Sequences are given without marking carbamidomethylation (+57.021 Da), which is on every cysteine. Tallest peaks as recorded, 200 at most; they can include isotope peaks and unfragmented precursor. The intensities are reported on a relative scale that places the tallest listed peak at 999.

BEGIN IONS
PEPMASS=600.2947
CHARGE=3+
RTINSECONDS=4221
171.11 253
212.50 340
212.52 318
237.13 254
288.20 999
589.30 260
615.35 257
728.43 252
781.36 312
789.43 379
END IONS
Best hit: VHDNDQTTVTVWDLR - 90%
PTMs: none
Formula: C77H119N23O27
Monoisotopic mass: 1797.8646 Da
Matched intensity: 52%
Backbone bonds with an ion: 4 of 14
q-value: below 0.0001
Neutral mass: 1797.862 Da
What each peak is: 288.20 (y2); 589.30 (y4); 789.43 (y6); 237.13 (b2)

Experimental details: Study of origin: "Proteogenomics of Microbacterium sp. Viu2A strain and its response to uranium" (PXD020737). Derived from Microbacterium sp. Experimental condition: strain: Viu2A. Digestion enzyme: trypsin. Acquired on Q Exactive HF.